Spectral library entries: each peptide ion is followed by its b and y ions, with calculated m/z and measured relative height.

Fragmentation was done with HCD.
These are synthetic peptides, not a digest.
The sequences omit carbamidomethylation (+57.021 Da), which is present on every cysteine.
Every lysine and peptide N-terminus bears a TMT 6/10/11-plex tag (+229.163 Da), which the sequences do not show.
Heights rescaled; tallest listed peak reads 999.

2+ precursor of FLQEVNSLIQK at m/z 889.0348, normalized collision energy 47
* 376.28;320 "y(1)"
* 377.24;999 "b(1)"
* 490.32;539 "b(2)"
* 504.33;250 "y(2)"
* 617.42;120 "y(3)"
* 618.38;519 "b(3)"
* 730.50;30 "y(4)"
* 747.42;490 "b(4)"
* 846.49;170 "b(5)"
* 960.54;140 "b(6)"
* 1047.57;70 "b(7)"

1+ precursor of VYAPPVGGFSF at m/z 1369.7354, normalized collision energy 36
* 253.12;40 "y(2)"
* 329.24;599 "b(1)"
* 492.30;999 "b(2)"
* 514.23;10 "y(5)"
* 563.34;589 "b(3)"
* 660.39;60 "b(4)"
* 710.35;110 "y(7)"
* 807.40;380 "y(8)"
* 856.51;20 "b(6)"

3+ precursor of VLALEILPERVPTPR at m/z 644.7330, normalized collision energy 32
* 175.12;125 "y(1)"
* 329.24;250 "b(1)"
* 363.22;250 "y(6)++"
* 442.32;125 "b(2)"
* 470.27;125 "y(4)"
* 476.27;125 "y(8)++"
* 513.36;125 "b(3)"
* 589.36;874 "y(10)++"
* 626.44;250 "b(4)"
* 682.43;250 "b(10)++"
* 731.96;125 "b(11)++"
* 745.94;250 "y(13)++"
* 755.49;999 "b(5)"
* 802.48;500 "y(14)++"
* 831.01;250 "b(13)++"
* 868.57;500 "b(6)"
* 981.65;250 "b(7)"

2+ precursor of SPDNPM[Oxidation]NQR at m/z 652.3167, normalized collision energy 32
* 175.12;130 "y(1)"
* 303.18;30 "y(2)"
* 317.20;599 "b(1)"
* 417.22;40 "y(3)"
* 494.22;40 "y(8)++"
* 529.28;999 "b(3)"
* 661.31;90 "y(5)"
* 740.38;30 "b(5)"
* 775.35;529 "y(6)"
* 887.41;60 "b(6)"
* 890.38;20 "y(7)"
* 987.43;360 "y(8)"
* 1001.46;50 "b(7)"
* 1129.51;50 "b(8)"

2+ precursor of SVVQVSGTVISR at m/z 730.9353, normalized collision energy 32
* 175.12;739 "y(1)"
* 262.15;80 "y(2)"
* 317.20;599 "b(1)"
* 375.24;110 "y(3)"
* 416.27;649 "b(2)"
* 474.30;70 "y(4)"
* 515.34;609 "b(3)"
* 575.35;50 "y(5)"
* 632.37;150 "y(6)"
* 643.40;799 "b(4)"
* 719.40;569 "y(7)"
* 742.47;579 "b(5)"
* 818.47;509 "y(8)"
* 829.50;210 "b(6)"
* 886.52;170 "b(7)"
* 946.53;889 "y(9)"
* 987.57;450 "b(8)"
* 1045.60;999 "y(10)"
* 1086.64;340 "b(9)"
* 1144.67;619 "y(11)"
* 1199.72;180 "b(10)"
* 1286.75;280 "b(11)"

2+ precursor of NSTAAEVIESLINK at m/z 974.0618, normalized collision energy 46
* 344.21;490 "b(1)"
* 376.28;320 "y(1)"
* 431.25;400 "b(2)"
* 490.32;340 "y(2)"
* 532.29;539 "b(3)"
* 603.33;559 "b(4)"
* 674.37;519 "b(5)"
* 716.49;40 "y(4)"
* 803.41;999 "b(6)"
* 902.48;360 "b(7)"
* 932.56;40 "y(6)"
* 1015.56;90 "b(8)"
* 1045.65;20 "y(7)"
* 1144.60;70 "b(9)"
* 1231.64;20 "b(10)"

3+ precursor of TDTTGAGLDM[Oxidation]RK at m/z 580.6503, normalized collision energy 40
* 266.69;193 "y(2)++"
* 331.22;193 "b(1)"
* 340.21;451 "y(3)++"
* 376.28;612 "y(1)"
* 446.24;709 "b(2)"
* 547.29;226 "b(3)"
* 648.34;226 "b(4)"
* 705.36;516 "b(5)"
* 776.40;354 "b(6)"
* 833.42;644 "b(7)"
* 946.50;161 "b(8)"
* 1061.53;999 "b(9)"

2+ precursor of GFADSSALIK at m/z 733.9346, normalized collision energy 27
* 287.19;130 "b(1)"
* 376.28;779 "y(1)"
* 434.26;180 "b(2)"
* 489.36;300 "y(2)"
* 505.30;140 "b(3)"
* 602.44;170 "y(3)"
* 620.32;999 "b(4)"
* 673.48;120 "y(4)"
* 707.36;110 "b(5)"
* 760.51;120 "y(5)"
* 794.39;110 "b(6)"
* 847.55;719 "y(6)"
* 865.43;190 "b(7)"
* 962.57;90 "y(7)"
* 978.51;280 "b(8)"
* 1033.61;110 "y(8)"
* 1091.59;260 "b(9)"
* 1180.68;50 "y(9)"

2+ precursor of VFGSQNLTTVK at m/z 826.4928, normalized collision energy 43
* 329.24;999 "b(1)"
* 376.28;669 "y(1)"
* 475.34;290 "y(2)"
* 476.31;330 "b(2)"
* 533.33;250 "b(3)"
* 576.39;230 "y(3)"
* 620.36;200 "b(4)"
* 677.44;220 "y(4)"
* 748.42;230 "b(5)"
* 790.52;80 "y(5)"
* 862.46;390 "b(6)"
* 904.57;60 "y(6)"
* 975.55;100 "b(7)"
* 1076.59;60 "b(8)"
* 1119.66;20 "y(8)"
* 1176.68;30 "y(9)"
* 1177.64;30 "b(9)"
* 1323.75;30 "y(10)"

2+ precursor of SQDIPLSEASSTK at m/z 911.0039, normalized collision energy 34
* 317.20;73 "b(1)"
* 376.28;127 "y(1)"
* 445.26;54 "b(2)"
* 477.32;73 "y(2)"
* 560.29;999 "b(3)"
* 564.36;73 "y(3)"
* 651.39;91 "y(4)"
* 673.37;418 "b(4)"
* 722.42;127 "y(5)"
* 770.42;36 "b(5)"
* 851.47;54 "y(6)"
* 883.51;73 "b(6)"
* 938.50;109 "y(7)"
* 970.54;18 "b(7)"
* 1051.58;36 "y(8)"
* 1099.58;36 "b(8)"
* 1148.64;581 "y(9)"
* 1170.62;18 "b(9)"
* 1257.65;18 "b(10)"
* 1261.72;164 "y(10)"
* 1376.75;36 "y(11)"

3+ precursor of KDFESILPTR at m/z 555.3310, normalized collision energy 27
* 175.12;240 "y(1)"
* 294.22;70 "b(1)++"
* 351.73;999 "b(2)++"
* 373.22;70 "y(3)"
* 425.27;80 "b(3)++"
* 486.30;60 "y(4)"
* 489.79;210 "b(4)++"
* 533.30;130 "b(5)++"
* 589.84;300 "b(6)++"
* 599.39;40 "y(5)"
* 646.39;519 "b(7)++"
* 686.42;120 "y(6)"
* 694.91;20 "b(8)++"
* 745.44;190 "b(9)++"
* 815.46;60 "y(7)"
* 962.53;260 "y(8)"

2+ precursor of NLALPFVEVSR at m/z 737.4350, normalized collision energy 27
* 175.12;220 "y(1)"
* 262.15;50 "y(2)"
* 344.21;450 "b(1)"
* 361.22;450 "y(3)"
* 457.30;569 "b(2)"
* 490.26;50 "y(4)"
* 528.33;440 "b(3)"
* 589.33;20 "y(5)"
* 641.42;999 "b(4)"
* 833.45;450 "y(7)"
* 885.54;50 "b(6)"
* 946.54;150 "y(8)"
* 984.61;60 "b(7)"
* 1017.57;200 "y(9)"
* 1113.65;130 "b(8)"
* 1130.66;100 "y(10)"
* 1212.72;30 "b(9)"
* 1299.75;40 "b(10)"

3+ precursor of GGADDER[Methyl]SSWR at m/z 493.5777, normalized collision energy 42
* 175.12;549 "y(1)"
* 268.13;20 "y(4)++"
* 287.19;30 "b(1)"
* 344.21;90 "b(2)"
* 353.19;190 "y(5)++"
* 361.20;90 "y(2)"
* 415.25;160 "b(3)"
* 417.71;999 "y(6)++"
* 448.23;140 "y(3)"
* 472.74;30 "b(7)++"
* 475.23;200 "y(7)++"
* 516.25;20 "b(8)++"
* 530.28;410 "b(4)"
* 535.26;440 "y(4)"
* 559.77;80 "b(9)++"
* 596.77;30 "y(10)++"
* 645.30;599 "b(5)"
* 774.35;50 "b(6)"